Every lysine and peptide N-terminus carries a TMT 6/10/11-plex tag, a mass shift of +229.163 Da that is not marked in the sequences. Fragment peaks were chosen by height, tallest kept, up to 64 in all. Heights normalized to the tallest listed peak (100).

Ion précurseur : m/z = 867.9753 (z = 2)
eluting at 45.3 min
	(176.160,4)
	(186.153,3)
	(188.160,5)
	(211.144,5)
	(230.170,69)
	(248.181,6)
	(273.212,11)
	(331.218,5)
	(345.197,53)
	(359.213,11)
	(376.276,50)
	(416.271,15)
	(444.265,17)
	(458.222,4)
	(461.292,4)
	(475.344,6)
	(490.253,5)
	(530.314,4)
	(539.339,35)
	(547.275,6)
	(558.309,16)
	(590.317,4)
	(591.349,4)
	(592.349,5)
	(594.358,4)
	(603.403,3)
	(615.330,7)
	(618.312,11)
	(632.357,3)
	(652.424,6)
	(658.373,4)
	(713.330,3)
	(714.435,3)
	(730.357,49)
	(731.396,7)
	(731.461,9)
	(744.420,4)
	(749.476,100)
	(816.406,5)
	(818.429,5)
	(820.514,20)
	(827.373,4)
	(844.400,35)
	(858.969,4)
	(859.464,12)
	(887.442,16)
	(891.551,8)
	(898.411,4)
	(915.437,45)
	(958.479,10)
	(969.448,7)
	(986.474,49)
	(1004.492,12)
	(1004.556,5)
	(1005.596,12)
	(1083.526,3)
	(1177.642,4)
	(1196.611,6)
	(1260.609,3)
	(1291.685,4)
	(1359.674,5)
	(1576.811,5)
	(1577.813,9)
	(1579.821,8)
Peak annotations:
376.28 y1
475.34 y2
603.40 y3
731.46 y4
1004.56 y7
359.21 b1
490.25 b2
547.28 b3
618.31 b4
731.40 b5
818.43 b6
1004.49 b8
1260.61 b10
1359.67 b11
714.44 y4-NH3
986.47 b8-H2O
331.22 a1
590.32 a4
858.97 precursor-H2O^2
859.46 precursor-NH3^2
230.17 cleaved tag
Assignment: EMGALSADQQVK
Conf.: very strong
Molecular formula: C68[13C]8H129N17[15N]2O24S
Calculated mass: 1733.9388 Da
Share of listed intensity explained: 33%
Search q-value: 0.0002
Source protein: Inhibitor of nuclear factor kappa-B kinase subunit beta (IKKbeta, Q9VEZ5)
Residues: 74-85
Protein's organism: Drosophila melanogaster

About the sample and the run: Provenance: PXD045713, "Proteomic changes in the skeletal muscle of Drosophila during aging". This one is from Drosophila melanogaster. Conditions of this sample: run type: fraction series; strain: w1118; material: thorax (skeletal muscle), male; mixed conditions: age 1 week and 8 weeks; fraction: 11. Protein digestion was performed with trypsin. The mass spectrometer used was Orbitrap Fusion, with HCD as the fragmentation method.